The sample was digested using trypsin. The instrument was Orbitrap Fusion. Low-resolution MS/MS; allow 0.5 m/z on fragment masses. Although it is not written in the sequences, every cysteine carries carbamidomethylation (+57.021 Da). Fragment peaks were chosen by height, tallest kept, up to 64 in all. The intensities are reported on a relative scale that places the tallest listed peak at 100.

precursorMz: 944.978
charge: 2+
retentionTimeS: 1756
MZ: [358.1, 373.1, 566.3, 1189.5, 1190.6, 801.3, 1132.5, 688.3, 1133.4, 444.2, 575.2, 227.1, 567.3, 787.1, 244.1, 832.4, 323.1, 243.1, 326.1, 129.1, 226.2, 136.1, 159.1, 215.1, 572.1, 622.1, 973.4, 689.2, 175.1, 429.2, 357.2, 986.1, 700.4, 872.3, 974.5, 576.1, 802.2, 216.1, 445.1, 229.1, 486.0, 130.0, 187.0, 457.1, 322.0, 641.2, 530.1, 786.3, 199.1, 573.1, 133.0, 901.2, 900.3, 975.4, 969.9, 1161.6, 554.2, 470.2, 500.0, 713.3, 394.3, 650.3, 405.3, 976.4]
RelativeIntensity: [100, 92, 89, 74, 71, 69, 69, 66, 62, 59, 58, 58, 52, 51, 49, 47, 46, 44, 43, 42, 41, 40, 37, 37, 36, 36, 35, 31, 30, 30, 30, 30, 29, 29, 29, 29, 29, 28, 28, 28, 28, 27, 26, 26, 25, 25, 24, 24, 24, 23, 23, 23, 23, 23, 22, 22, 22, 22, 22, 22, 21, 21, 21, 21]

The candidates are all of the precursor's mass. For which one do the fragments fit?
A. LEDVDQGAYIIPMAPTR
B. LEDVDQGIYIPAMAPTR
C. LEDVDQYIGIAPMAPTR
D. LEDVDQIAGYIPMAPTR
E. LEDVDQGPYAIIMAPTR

It is E, LEDVDQGPYAIIMAPTR. Matched b and y ions per candidate: 12 for A, 13 for B, 12 for C, 10 for D and 15 for E.

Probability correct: 0.99
Assigned peaks:
175.1 y1
373.1 y3
444.2 y4
575.2 y5
688.3 y6
801.3 y7
872.3 y8
1132.5 y10
1189.5 y11
243.1 b2
358.1 b3
457.1 b4
572.1 b5
700.4 b6
650.3 y12-H2O²⁺
554.2 b5-H2O
215.1 a2
429.2 a4
136.1 Y immonium
576.1 y5+i
689.2 y6+i
802.2 y7+i
1133.4 y10+i